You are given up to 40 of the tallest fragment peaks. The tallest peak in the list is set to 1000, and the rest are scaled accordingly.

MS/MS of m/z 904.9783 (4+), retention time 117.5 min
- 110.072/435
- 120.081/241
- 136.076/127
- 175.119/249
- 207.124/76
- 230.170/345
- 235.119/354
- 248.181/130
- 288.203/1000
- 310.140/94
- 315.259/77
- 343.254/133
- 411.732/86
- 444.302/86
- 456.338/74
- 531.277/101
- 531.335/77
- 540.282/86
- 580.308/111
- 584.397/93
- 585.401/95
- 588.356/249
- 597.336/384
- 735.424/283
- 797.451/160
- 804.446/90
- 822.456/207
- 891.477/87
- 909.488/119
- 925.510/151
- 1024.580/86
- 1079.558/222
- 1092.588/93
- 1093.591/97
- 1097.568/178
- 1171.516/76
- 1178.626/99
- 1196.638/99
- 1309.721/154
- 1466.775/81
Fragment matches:
imm. H	110.07
imm. F	120.08
imm. Y	136.08
y1	175.12
int(PH-28)	207.12
tag ion	230.17
int(PH)	235.12
y2	288.20
int(PPD)	310.14
b2	444.30
b3	531.34
y5-17	580.31
b4	588.36
y5	597.34
b5	735.42
y7	797.45
b6-18	804.45
b6	822.46
b7-18	891.48
b7	909.49
y8	925.51
y9	1024.58
b9-18	1079.56
b9	1097.57
b10-18	1178.63
b10	1196.64
b11	1309.72
Leading candidate: (tmt)-TLSGFSSTSVLPHTGYIYHSDIVQSLPPDLR
Match confidence: near certain
Not ruled out: none
Calculated monoisotopic mass: 3615.8776 Da
Backbone bonds with an ion: 15 of 30
Observed mass: 3615.884 Da

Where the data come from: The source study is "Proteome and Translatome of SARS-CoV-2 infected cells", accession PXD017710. Taxon: Homo sapiens. Digestion of the proteins employed trypsin. The mass spectrometer used was Q Exactive HF, with HCD as the fragmentation method.